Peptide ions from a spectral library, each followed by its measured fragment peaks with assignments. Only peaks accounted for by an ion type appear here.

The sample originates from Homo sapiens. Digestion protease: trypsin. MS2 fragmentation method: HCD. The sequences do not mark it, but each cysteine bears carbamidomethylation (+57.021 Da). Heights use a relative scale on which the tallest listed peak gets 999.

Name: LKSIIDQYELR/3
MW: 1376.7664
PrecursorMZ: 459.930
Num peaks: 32
136.076 354 immonium Y
158.093 46 y1-NH3
173.128 231 int(SI-CO)
175.119 313 y1
201.124 136 int(SI)
229.118 76 int(ID)
242.186 101 b2
244.093 125 int(DQ)
265.118 25 int(YE-CO)
271.175 28 y2-NH3
288.203 859 y2
293.114 58 int(YE)
314.207 52 int(SII)
329.219 64 b3
357.176 42 int(IDQ)
399.235 176 y3-H2O
414.308 52 a4
417.246 824 y3
429.233 27 int(SIID)
442.302 183 b4
527.390 47 a5
555.387 105 b5
580.309 999 y4
670.413 91 b6
690.359 30 y5-H2O
691.342 296 y5-NH3
708.369 168 y5
781.449 53 b7-NH3
798.476 60 b7
806.371 82 y6-NH3
823.396 179 y6
936.470 29 y7
Estimated probability: 95%